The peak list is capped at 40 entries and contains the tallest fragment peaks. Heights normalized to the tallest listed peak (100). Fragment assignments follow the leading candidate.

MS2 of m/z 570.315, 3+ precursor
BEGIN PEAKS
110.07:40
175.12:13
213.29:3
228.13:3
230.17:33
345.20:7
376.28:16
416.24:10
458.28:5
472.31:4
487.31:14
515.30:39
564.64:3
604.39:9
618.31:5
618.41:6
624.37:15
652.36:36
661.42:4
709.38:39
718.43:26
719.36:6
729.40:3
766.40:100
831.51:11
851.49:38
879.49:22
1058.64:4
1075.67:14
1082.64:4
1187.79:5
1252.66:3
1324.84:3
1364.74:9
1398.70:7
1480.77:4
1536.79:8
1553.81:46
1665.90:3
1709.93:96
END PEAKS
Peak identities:
ion	m/z
y1	175.12
tag ion	230.17
b1	345.20
b2	458.28
parent-NH3^3	564.64
b3	618.31
y3	661.42
b4	719.36
y9	1364.74
Peptide matches:
1. (tmt)-DIC(cam)TLSEK(tmt)ER - fair
Precursor neutral mass: 1707.923 Da

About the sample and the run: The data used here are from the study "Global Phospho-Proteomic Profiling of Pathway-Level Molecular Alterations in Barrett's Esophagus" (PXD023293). The sample was taken from Homo sapiens. Sample conditions: material: esophageal biopsy; multiplexed: Barrett's esophagus, paired adjacent normal and non-Barrett's control biopsies. Protease for the digest: trypsin. Instrument used: Q Exactive HF-X. Fragment peaks have been charge-reduced to 1+ wherever their charge could be determined.